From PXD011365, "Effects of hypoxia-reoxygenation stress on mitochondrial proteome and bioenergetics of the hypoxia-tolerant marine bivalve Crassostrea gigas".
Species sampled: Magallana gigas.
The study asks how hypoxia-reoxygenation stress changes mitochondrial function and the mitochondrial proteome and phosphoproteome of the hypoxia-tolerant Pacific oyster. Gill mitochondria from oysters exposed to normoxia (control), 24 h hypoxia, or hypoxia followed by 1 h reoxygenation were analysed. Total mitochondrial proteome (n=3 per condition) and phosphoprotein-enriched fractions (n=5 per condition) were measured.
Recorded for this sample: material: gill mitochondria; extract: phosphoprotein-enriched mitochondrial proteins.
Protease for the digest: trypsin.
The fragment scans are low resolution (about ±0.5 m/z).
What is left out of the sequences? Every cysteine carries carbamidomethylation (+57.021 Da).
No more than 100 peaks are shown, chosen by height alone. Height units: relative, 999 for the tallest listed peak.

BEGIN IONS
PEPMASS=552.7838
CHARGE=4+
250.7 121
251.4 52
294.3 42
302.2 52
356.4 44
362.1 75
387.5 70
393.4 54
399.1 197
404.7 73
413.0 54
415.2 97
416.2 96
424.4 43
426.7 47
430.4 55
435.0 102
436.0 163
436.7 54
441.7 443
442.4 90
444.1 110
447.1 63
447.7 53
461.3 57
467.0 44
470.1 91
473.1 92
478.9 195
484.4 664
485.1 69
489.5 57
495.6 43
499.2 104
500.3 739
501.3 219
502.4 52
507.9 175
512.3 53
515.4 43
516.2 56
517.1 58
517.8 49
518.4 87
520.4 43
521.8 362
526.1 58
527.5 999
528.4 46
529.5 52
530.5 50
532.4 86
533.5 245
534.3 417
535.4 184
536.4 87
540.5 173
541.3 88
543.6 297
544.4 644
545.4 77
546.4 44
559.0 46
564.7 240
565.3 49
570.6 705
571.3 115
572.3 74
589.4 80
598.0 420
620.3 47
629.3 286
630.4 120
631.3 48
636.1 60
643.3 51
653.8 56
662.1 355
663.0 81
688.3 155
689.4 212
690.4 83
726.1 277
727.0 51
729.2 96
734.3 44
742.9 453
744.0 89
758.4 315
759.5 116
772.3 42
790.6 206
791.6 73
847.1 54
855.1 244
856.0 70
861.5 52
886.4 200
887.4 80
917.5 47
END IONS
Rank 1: KIQHGFLNQQQQEEPVER [99%]
Chemical formula: C95H150N30O31; Share of listed intensity explained: 45%; Bonds covered: 5 of 17; Neutral mass: 2207.106 Da
Fragment ions: 527.5 [b13+++]; 500.3 [y4]; 570.6 [b14+++]; 484.4 [b12+++]; 441.7 [b11+++]; 598.0 [b10++]; 662.1 [b11++]; 758.4 [y6]; 629.3 [y5]; 726.1 [b12++]; 855.1 [b14++]; 501.3 [y4 M+1]; 790.6 [b13++]; 886.4 [y7]; 507.9 [y8++]; 250.7 [y4++]; 630.4 [y5 M+1]; 759.5 [y6 M+1]; 887.4 [y7 M+1]